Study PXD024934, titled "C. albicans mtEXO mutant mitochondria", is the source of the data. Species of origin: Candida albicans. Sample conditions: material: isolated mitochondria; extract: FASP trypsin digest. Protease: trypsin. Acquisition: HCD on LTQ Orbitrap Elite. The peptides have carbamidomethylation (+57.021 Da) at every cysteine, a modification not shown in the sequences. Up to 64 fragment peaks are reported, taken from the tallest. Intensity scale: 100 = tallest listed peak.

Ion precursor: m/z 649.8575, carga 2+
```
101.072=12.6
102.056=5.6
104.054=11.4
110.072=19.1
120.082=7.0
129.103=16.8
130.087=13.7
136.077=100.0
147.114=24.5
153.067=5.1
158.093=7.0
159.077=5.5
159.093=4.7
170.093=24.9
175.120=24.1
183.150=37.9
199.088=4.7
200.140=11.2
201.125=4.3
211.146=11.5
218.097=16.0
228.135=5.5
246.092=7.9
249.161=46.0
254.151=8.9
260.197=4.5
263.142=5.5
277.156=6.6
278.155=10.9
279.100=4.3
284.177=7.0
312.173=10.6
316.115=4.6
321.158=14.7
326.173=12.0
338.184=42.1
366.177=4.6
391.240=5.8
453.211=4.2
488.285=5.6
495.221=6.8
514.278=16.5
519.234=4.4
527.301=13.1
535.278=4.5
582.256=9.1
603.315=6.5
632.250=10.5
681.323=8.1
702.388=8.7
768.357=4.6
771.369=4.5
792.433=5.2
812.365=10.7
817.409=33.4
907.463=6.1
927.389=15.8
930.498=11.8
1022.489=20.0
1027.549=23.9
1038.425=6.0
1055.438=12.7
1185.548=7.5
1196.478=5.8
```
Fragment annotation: y1-H2O 129.103, y1-NH3 130.087, y1 147.114, b2 159.077, b3-H2O 254.151, y2 260.197, internal-PID 326.173, y4 488.285, y9 2+ 514.278, y5 603.315, y6 702.388, y7 817.409, b9-H2O 907.463, y8 930.498, b10-NH3 1022.489, y9 1027.549
ID: ASIPIDVDNNIK
Match confidence: very high
Not ruled out: none in contention
Chemical formula: C56H95N15O20; Explained intensity: 26%; Protein: leucine--tRNA ligase (NAM2, A0A1D8PQ56); Precursor neutral mass: 1297.700 Da; Residues whose order the peaks leave open: A1-S2
Probably co-isolated: NMQDMVEDYR (2+), giving y1 175.120, b2 246.092, y2 338.184, y3 453.211, y4 582.256, y5 681.323, y6 812.365, y7 927.389